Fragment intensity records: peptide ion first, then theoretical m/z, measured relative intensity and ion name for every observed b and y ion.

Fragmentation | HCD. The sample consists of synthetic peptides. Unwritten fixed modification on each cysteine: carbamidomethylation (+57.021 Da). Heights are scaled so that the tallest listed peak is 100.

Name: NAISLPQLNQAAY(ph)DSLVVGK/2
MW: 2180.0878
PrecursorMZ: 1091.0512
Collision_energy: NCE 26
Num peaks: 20
186.0873 6 b(2)
204.1343 11 y(2)
299.1714 22 b(3)
303.2027 17 y(3)
386.2034 17 b(4)
402.2711 7 y(4)
499.2875 9 b(5)
602.3872 3 y(6)
717.4141 2 y(7)
837.4828 5 b(8)
841.9111 100 y(15)++
898.4531 17 y(16)++
941.9692 7 y(17)++
960.4438 5 y(8)
998.5112 5 y(18)++
1031.4810 6 y(9)
1102.5181 8 y(10)
1344.6195 16 y(12)
1457.7036 7 y(13)
1682.8149 39 y(15)

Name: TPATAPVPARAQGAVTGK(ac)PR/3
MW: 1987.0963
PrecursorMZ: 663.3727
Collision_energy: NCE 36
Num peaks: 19
199.1077 7 b(2)
270.1448 9 b(3)
272.1717 1 y(2)
371.1925 3 b(4)
414.2403 1 y(8)++
442.2296 1 b(5)
499.2987 1 y(4)
600.3464 2 y(5)
675.8837 17 y(13)++
699.4148 1 y(6)
725.4178 4 y(14)++
773.9443 100 y(15)++
809.4628 27 y(16)++
827.4734 2 y(8)
859.9866 29 y(17)++
895.5052 24 y(18)++
944.0316 2 y(19)++
955.5320 2 y(9)
1026.5691 3 y(10)

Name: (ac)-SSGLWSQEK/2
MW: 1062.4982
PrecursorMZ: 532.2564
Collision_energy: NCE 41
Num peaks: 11
147.1128 70 y(1)
246.1266 4 y(4)++
274.1034 54 b(3)
276.1554 42 y(2)
387.1874 38 b(4)
404.2140 18 y(3)
491.2460 100 y(4)
660.2988 10 b(6)
677.3253 89 y(5)
790.4094 9 y(6)
847.4308 16 y(7)

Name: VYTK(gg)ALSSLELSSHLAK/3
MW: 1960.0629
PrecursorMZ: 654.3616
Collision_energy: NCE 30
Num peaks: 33
147.1128 20 y(1)
218.1499 18 y(2)
263.1390 39 b(2)
331.2340 17 y(3)
364.1867 7 b(3)
378.2242 16 y(7)++
442.7455 7 y(8)++
468.2929 12 y(4)
499.2875 13 y(9)++
542.8035 6 y(10)++
555.3250 34 y(5)
586.3195 20 y(11)++
606.3246 10 b(4)
642.3569 96 y(6)
642.8615 10 y(12)++
660.3639 5 b(11)++
677.3617 11 b(5)
678.3801 18 y(13)++
755.4410 93 y(7)
790.4457 22 b(6)
799.4490 34 y(14)++
849.9729 83 y(15)++
877.4778 7 b(7)
884.4836 100 y(8)
931.5045 25 y(16)++
964.5098 14 b(8)
997.5677 19 y(9)
1077.5939 10 b(9)
1084.5997 27 y(10)
1171.6317 37 y(11)
1206.6365 8 b(10)
1284.7158 18 y(12)
1355.7529 23 y(13)

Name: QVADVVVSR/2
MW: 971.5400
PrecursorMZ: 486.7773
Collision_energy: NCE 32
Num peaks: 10
175.1190 16 y(1)
228.1343 8 b(2)
262.1510 15 y(2)
299.1714 2 b(3)
361.2194 29 y(3)
460.2878 56 y(4)
559.3562 46 y(5)
674.3832 37 y(6)
745.4203 100 y(7)
844.4887 8 y(8)

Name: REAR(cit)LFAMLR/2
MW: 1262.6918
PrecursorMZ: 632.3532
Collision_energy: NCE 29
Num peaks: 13
175.1190 100 y(1)
286.1510 8 b(2)
288.2030 5 y(2)
423.2350 16 b(7)++
627.3573 14 b(5)
637.3490 12 y(5)
750.4331 14 y(6)
774.4257 6 b(6)
845.4628 30 b(7)
976.5033 47 b(8)
978.5554 13 y(8)
1089.5874 53 b(9)
1107.5979 26 y(9)

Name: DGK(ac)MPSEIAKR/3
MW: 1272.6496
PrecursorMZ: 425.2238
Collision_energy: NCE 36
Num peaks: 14
173.0557 7 b(2)
175.1190 63 y(1)
244.1712 9 y(4)++
303.2139 15 y(2)
343.1612 37 b(3)
374.2510 49 y(3)
400.7349 52 y(7)++
466.2551 8 y(8)++
474.2017 9 b(4)
487.3351 41 y(4)
616.3777 34 y(5)
703.4097 100 y(6)
800.4625 83 y(7)
931.5030 10 y(8)

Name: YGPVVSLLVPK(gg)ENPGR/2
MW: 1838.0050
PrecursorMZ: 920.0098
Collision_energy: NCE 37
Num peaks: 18
175.1190 7 y(1)
221.0921 4 b(2)
232.1404 1 y(2)
318.1448 13 b(3)
329.1932 18 y(3)
417.2133 10 b(4)
443.2361 16 y(4)
516.2817 5 b(5)
572.2787 5 y(5)
716.3978 2 b(7)
814.4166 2 y(6)
911.4694 100 y(7)
1010.5378 42 y(8)
1123.6218 40 y(9)
1236.7059 18 y(10)
1323.7379 58 y(11)
1422.8064 22 y(12)
1521.8748 3 y(13)

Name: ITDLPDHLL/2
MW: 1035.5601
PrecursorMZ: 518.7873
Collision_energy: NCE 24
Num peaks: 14
132.1019 6 y(1)
215.1390 55 b(2)
245.1860 3 y(2)
330.1660 39 b(3)
382.2449 5 y(3)
443.2500 12 b(4)
453.2400 8 b(8)++
462.2453 4 y(8)++
594.3246 80 y(5)
707.4086 24 y(6)
792.3887 8 b(7)
822.4356 100 y(7)
905.4727 8 b(8)
923.4833 61 y(8)

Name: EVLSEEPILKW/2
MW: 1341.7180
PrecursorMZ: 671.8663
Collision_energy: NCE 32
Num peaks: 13
205.0972 30 y(1)
229.1183 100 b(2)
333.1921 97 y(2)
342.2024 11 b(3)
429.2344 4 b(4)
446.2762 34 y(3)
559.3602 3 y(4)
656.4130 84 y(5)
687.3196 5 b(6)
785.4556 24 y(6)
914.4982 25 y(7)
1001.5302 82 y(8)
1114.6143 48 y(9)

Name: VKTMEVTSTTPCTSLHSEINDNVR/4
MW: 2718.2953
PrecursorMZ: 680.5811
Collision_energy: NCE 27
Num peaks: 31
175.1190 4 y(1)
228.1707 5 b(2)
329.2183 1 b(3)
344.6885 2 b(6)++
388.2303 2 y(3)
395.2124 4 b(7)++
542.2625 7 y(9)++
547.9265 42 y(14)+++
581.6091 4 y(15)+++
589.3014 2 b(5)
617.3002 6 y(5)
642.3206 3 y(11)++
668.3178 3 b(12)++
688.3698 8 b(6)
692.8444 7 y(12)++
730.3842 2 y(6)
772.8597 10 y(13)++
789.4175 5 b(7)
821.3861 100 y(14)++
859.4268 2 y(7)
871.9100 8 y(15)++
876.4495 3 b(8)
887.4291 1 b(16)++
922.4338 4 y(16)++
946.4589 10 y(8)
965.9498 5 y(17)++
977.4972 4 b(9)
1016.4736 2 y(18)++
1078.5449 2 b(10)
1083.5178 5 y(9)
1384.6815 1 y(12)

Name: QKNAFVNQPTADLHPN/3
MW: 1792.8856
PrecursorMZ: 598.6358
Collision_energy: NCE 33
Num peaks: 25
133.0608 6 y(1)
230.1135 75 y(2)
257.1608 3 b(2)
295.1583 4 b(5)++
344.6925 3 b(6)++
367.1725 25 y(3)
371.2037 5 b(3)
384.1878 5 y(7)++
401.7140 14 b(7)++
432.7141 47 y(8)++
442.2408 5 b(4)
465.7432 3 b(8)++
480.2565 24 y(4)
589.3093 18 b(5)
595.2834 20 y(5)
666.3206 25 y(6)
688.3777 12 b(6)
767.3682 27 y(7)
769.3734 2 y(14)++
802.4206 13 b(7)
831.4233 2 b(15)++
864.4210 100 y(8)
930.4792 5 b(8)
992.4796 1 y(9)
1106.5225 2 y(10)